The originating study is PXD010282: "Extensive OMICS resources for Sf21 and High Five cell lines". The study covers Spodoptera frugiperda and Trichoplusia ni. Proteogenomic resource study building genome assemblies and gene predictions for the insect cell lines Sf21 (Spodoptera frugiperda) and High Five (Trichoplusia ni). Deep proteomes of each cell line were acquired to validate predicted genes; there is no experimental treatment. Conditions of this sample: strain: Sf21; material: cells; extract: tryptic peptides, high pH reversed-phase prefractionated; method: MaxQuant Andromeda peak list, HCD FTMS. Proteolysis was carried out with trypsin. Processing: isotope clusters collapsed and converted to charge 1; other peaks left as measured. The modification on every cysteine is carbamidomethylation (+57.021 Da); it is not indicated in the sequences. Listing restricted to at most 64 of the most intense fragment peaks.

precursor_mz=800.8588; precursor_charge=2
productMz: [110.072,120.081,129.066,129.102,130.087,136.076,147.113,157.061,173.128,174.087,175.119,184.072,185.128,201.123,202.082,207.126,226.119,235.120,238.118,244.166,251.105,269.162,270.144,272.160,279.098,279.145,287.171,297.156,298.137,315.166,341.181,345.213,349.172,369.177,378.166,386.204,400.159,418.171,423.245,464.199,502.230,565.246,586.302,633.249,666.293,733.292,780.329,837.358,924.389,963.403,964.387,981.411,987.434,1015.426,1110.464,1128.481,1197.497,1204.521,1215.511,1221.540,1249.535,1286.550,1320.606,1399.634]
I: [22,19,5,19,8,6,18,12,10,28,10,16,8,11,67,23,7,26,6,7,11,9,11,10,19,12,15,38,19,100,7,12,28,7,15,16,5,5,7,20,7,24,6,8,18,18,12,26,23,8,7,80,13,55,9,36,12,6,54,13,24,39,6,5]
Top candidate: NSLASFGSGNTTDSDK
Estimated probability: 99%
Elemental formula: C64H101N19O29; Theoretical neutral mass: 1599.7013 Da; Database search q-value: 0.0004; Measured neutral mass: 1599.703 Da
Peak identities:
y1 147.113
y3 349.172
y4 464.199
y5 565.246
y6 666.293
y8 837.358
y9 924.389
y10 981.411
y11 1128.481
y12 1215.511
y13 1286.550
y14 1399.634
b2 202.082
b3 315.166
b4 386.204
y1-H2O 129.102
y1-NH3 130.087
y10-H2O 963.403
y10-NH3 964.387
y11-H2O 1110.464
y12-H2O 1197.497
b2-H2O 184.072
b3-H2O 297.156
b3-NH3 298.137
b4-NH3 369.177
a2 174.087
a3 287.171
internal SL-CO 173.128
internal LA 185.128
internal SL 201.123
internal SLA 272.160
immonium F 120.081